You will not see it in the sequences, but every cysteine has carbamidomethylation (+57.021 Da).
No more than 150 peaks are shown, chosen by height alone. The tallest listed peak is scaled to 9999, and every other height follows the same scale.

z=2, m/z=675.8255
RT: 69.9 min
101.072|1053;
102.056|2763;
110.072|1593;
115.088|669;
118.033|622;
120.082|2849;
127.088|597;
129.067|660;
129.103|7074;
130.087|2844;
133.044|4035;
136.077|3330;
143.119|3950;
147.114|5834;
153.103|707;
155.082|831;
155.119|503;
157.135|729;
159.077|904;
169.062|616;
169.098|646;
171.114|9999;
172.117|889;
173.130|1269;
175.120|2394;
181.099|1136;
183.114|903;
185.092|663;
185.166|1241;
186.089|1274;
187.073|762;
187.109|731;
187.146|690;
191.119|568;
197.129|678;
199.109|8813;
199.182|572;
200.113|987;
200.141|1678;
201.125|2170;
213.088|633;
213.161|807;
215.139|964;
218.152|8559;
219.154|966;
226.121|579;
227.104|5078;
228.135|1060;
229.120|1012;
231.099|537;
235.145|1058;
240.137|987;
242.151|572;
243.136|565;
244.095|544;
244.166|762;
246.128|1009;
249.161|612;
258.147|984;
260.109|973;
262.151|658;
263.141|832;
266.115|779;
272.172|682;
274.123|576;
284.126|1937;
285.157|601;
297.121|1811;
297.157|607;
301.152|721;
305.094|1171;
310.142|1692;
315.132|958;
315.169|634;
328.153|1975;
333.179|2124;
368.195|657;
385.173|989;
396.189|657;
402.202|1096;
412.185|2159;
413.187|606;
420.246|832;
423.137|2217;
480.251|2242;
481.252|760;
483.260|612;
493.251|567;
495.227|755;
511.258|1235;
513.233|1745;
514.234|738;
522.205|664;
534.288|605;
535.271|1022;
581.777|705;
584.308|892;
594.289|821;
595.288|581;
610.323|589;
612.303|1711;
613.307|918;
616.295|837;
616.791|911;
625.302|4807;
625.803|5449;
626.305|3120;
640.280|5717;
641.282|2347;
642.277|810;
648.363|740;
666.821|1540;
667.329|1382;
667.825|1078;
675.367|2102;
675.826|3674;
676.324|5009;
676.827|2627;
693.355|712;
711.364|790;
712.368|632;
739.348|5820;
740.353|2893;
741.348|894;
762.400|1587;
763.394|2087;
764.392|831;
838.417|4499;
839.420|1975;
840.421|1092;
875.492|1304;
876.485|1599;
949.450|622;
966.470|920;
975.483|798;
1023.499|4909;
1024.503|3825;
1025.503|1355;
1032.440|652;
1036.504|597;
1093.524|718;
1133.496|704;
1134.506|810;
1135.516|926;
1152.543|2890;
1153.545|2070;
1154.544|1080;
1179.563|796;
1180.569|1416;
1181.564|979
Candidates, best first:
  TPEGQVVCFDAK, very high
Modifications: only the fixed ones
Chemical formula: C58H91N15O20S
Theoretical neutral mass: 1349.6286 Da
Explained intensity: 73%
Backbone bonds with an ion: 11 of 11
Protein: Succinate--CoA ligase [GDP-forming] subunit beta, mitochondrial (SUCLG2, Q96I99)
Taxon: Homo sapiens
Residues the ladder does not order: none
Explained peaks: 171.114 a2, 199.109 b2, 218.152 y2, 129.103 y1-H2O, 147.114 y1, 739.348 y6, 640.280 y5, 625.803 y11++ isotope, 227.104 internal-PE, 676.324 p++ isotope, 1023.499 y9, 625.302 y11++, 838.417 y7, 133.044 immonium C(cam), 1024.503 y9 isotope, 675.826 p++, 626.305 y11++ 2nd isotope, 740.353 y6 isotope, 1152.543 y10, 120.082 immonium F, 130.087 y1-NH3, 102.056 immonium E, 676.827 p++ 2nd isotope, 641.282 y5 isotope, 480.251 y4, 423.137 internal-CFD, 201.125 y2-NH3, 412.185 internal-PEGQ, 333.179 y3, 1153.545 y10 isotope, 328.153 b3, 839.420 y7 isotope, 284.126 internal-PEG, 297.121 internal-EGQ-H2O, 513.233 b5, 612.303 b6, 310.142 b3-H2O, 200.141 y2-H2O, 666.821 p-H2O++, 667.329 p-H2O++ isotope, 1025.503 y9 2nd isotope, 186.089 internal-GQ, 511.258 internal-PEGQV, 181.099 b2-H2O, 840.421 y7 2nd isotope, 1154.544 y10 2nd isotope, 667.825 p-H2O++ 2nd isotope, 228.135 internal-QV, 101.072 immonium Q, 385.173 b4, 200.113 b2 isotope, 260.109 internal-VC, 219.154 y2 isotope, 315.132 internal-EGQ, 1135.516 y10-NH3, 966.470 y8, 613.307 b6 isotope, 616.791 y11-NH3++, 159.077 internal-EG-CO, 584.308 a6, 172.117 a2 isotope, 616.295 y11-H2O++, 594.289 b6-H2O, 1134.506 b10 isotope, 266.115 internal-PEG-H2O, 187.073 internal-EG, 481.252 y4 isotope, 495.227 b5-H2O, 514.234 b5 isotope, 693.355 b7-H2O, 1133.496 b10, 522.205 internal-VCFD, 315.169 y3-H2O, 949.450 y8-NH3, 169.062 internal-EG-H2O, 413.187 internal-PEGQ isotope, 285.157 internal-GQV, 610.323 internal-PEGQVV, 595.288 b6-H2O isotope

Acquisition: The biological source of the sample is Homo sapiens. MS/MS fragmentation: HCD.